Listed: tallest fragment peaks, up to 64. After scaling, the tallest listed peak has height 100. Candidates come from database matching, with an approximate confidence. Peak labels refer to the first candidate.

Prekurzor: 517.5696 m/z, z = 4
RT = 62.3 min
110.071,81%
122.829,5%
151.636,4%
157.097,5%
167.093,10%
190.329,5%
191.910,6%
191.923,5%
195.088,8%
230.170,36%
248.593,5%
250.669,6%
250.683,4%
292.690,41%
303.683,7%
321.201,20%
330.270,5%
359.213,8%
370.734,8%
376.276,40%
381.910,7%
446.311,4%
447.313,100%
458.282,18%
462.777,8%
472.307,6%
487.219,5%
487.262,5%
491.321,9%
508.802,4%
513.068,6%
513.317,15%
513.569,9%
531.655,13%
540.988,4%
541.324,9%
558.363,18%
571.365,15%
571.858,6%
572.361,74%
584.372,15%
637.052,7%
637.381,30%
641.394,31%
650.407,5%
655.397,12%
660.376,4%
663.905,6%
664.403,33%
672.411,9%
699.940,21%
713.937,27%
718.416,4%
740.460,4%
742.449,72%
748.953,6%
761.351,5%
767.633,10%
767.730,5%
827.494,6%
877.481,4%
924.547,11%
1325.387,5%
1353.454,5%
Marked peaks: {"110.07": "immonium H", "157.10": "int VG", "167.09": "int GH-CO", "195.09": "int GH", "230.17": "intact tag", "292.69": "y3++", "321.20": "y4++", "359.21": "b1", "370.73": "y5++", "376.28": "y1", "447.31": "y2", "458.28": "b2", "462.78": "y7++", "472.31": "int NK(+229.16)", "513.07": "p-H2O++++", "513.32": "p-NH3++++", "513.57": "p-NH3++++ M+1", "540.99": "b11+++", "571.37": "b3", "572.36": "b6++", "584.37": "y3", "641.39": "y4", "655.40": "b8-H2O++", "664.40": "b8++", "672.41": "b4", "713.94": "b9++", "740.46": "y5", "742.45": "b10++", "748.95": "y10++", "827.49": "y6", "924.55": "y7"}
Candidate: (+229.16)-EVLTNK(+229.16)PSVGHAK(+229.16)
Probability correct: 99%
Elemental formula: C84[13C]12H162N21[15N]3O25
Calculated monoisotopic mass: 2066.2457 Da
Matched intensity: 75%
Cleavages seen: 11 of 12
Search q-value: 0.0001
Protein's organism: Lacticaseibacillus rhamnosus

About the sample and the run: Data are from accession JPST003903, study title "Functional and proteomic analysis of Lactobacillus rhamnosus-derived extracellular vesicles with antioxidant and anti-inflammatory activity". Source organism: Lacticaseibacillus rhamnosus. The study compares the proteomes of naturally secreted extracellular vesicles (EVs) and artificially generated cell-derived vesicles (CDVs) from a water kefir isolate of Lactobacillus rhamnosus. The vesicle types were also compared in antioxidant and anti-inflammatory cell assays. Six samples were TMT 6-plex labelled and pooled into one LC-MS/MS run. Recorded for this sample: strain: BS-Pro-8 (KCTC 15876BP); material: bacterial vesicles (extracellular vesicles and cell-derived vesicles, pooled); method: TMT 6-plex, nano-LC C18, Orbitrap Exploris 480; tmt channels: extracellular vesicles and cell-derived vesicles. The proteins had been digested by trypsin. How were the ions fragmented? By HCD.